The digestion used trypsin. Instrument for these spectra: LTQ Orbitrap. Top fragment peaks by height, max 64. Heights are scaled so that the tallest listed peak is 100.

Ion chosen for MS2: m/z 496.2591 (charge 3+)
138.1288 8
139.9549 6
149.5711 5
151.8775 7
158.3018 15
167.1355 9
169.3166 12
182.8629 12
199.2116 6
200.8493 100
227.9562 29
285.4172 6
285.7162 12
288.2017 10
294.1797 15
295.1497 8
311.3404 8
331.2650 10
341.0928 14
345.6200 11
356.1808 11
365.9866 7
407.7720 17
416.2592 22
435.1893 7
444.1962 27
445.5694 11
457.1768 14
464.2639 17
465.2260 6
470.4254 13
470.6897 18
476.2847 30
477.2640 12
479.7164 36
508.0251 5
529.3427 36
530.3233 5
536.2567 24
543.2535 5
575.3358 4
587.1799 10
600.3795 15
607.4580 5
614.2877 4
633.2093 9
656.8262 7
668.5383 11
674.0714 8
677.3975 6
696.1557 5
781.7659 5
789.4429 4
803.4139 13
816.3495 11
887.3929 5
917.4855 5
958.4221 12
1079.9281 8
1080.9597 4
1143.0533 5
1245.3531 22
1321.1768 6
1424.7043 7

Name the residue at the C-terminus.
Arginine (R).

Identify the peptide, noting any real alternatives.
1. HIYEASDAALQLR (confidence 99%)

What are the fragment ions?
ion	m/z
y2+	288.2017
y3+	416.2592
y4+	529.3427
y5+	600.3795
b4+	543.2535
b5+	614.2877
b7+	816.3495
b8+	887.3929
b8++	444.1962
b9+	958.4221
b9++	479.7164
b10++	536.2567
b12++	656.8262
b8-H2O++	435.1893